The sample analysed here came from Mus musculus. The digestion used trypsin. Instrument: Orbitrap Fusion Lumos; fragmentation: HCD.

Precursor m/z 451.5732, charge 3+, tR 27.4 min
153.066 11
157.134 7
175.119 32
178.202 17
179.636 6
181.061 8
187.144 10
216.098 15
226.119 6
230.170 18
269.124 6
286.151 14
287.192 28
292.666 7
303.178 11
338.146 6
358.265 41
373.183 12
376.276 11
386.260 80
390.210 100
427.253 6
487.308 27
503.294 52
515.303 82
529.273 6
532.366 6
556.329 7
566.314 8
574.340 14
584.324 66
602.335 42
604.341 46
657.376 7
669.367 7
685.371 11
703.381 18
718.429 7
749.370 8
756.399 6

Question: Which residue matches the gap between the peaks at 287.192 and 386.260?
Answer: The gap comes to 99.068. The residue that fits is valine (V), residue mass 99.068.

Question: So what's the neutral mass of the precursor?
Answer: 1351.698 Da, found by subtracting 1.00728 from the m/z and multiplying the difference by 3.

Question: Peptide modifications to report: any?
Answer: Yes, it bears a TMT 6/10/11-plex tag on the N-terminus and oxidation on M5.

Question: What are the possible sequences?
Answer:
* (+229.16)-GVESM(+15.99)TLSQR (0.99)

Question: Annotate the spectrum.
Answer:
y1 +R 175.119
y2 +Q 303.178
y3 +S 390.210
y4 +L 503.294
y5 +T 604.341
b1 +(+229.16)-G 287.192
b2 +V 386.260
b3 +E 515.303
b4 +S 602.335
b5 +M(+15.99) 749.370
y2-NH3 286.151
y3-NH3 373.183
b4-H2O 584.324
b5-CH4SO 685.371
a2 358.265
a3 487.308
a4 574.340
SQ internal 216.098
tag ion 230.170